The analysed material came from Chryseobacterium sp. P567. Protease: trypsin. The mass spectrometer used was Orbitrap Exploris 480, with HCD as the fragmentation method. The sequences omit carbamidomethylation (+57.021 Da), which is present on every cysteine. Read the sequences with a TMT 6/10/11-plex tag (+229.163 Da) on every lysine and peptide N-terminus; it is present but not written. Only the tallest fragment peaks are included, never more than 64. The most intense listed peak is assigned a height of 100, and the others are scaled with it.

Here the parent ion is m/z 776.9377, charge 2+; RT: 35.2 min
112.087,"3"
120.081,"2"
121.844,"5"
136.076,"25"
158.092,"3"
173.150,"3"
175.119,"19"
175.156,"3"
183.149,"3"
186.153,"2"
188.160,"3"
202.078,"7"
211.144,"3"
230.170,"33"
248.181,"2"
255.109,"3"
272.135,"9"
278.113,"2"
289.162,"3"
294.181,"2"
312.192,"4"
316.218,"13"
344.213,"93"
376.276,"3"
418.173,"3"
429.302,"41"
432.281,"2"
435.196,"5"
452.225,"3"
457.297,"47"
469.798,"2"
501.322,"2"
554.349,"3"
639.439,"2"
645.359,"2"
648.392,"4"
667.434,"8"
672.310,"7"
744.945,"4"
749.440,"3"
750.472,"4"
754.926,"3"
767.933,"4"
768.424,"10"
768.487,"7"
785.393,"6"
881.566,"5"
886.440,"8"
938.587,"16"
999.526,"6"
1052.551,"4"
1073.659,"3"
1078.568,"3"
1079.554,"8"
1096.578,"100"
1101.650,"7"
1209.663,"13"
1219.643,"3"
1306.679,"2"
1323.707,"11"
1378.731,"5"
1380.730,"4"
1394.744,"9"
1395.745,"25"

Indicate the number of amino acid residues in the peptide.
A total of 11 residues.

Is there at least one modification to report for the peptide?
No, none to report.

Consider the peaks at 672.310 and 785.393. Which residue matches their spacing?
Observed difference: 113.083. Matching residue: leucine or isoleucine (L/I). Residue mass: 113.084.

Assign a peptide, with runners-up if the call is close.
NIPLTLGYYNR (99%)

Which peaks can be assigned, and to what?
112.087: imm. R-NH3, 136.076: imm. Y, 158.092: y1-NH3, 175.119: y1, 183.149: internal IP-CO, 211.144: internal IP, 230.170: cleaved tag, 272.135: y2-NH3, 278.113: internal YN, 289.162: y2, 294.181: internal PLT-H2O, 312.192: internal PLT, 316.218: a1, 344.213: b1, 429.302: a2, 435.196: y3-NH3, 452.225: y3, 457.297: b2, 554.349: b3, 639.439: a4, 645.359: internal PLTLGY, 667.434: b4, 672.310: y5, 750.472: b5-H2O, 767.933: parent-H2O²⁺, 768.424: parent-NH3²⁺, 768.487: b5, 785.393: y6, 881.566: b6, 886.440: y7, 938.587: b7, 999.526: y8, 1073.659: a8, 1078.568: y9-H2O, 1079.554: y9-NH3, 1096.578: y9, 1101.650: b8, 1209.663: y10